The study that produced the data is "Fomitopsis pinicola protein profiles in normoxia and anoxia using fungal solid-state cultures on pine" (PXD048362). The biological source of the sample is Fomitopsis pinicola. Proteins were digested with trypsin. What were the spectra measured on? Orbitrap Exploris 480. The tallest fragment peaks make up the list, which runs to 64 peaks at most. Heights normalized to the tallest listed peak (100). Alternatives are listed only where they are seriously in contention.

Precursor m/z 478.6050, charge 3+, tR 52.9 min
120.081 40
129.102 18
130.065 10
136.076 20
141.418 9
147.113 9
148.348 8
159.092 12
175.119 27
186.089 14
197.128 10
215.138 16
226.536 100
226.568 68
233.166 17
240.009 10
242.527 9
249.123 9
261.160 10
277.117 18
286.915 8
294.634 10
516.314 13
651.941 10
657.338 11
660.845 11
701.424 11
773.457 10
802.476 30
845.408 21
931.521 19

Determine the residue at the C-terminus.
Arginine (R).

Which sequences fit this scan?
IFEIETGKELVR (99%)

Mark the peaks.
175.119: y(1), 516.314: y(4), 701.424: y(6), 802.476: y(7), 931.521: y(8), 261.160: b(2), 233.166: a(2), 120.081: Imm-F

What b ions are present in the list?
b2.

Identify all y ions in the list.
y1, y4, y6, y7 and y8.

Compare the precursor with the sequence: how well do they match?
The calculated m/z comes out at 478.6048, for an error of +0.4 ppm.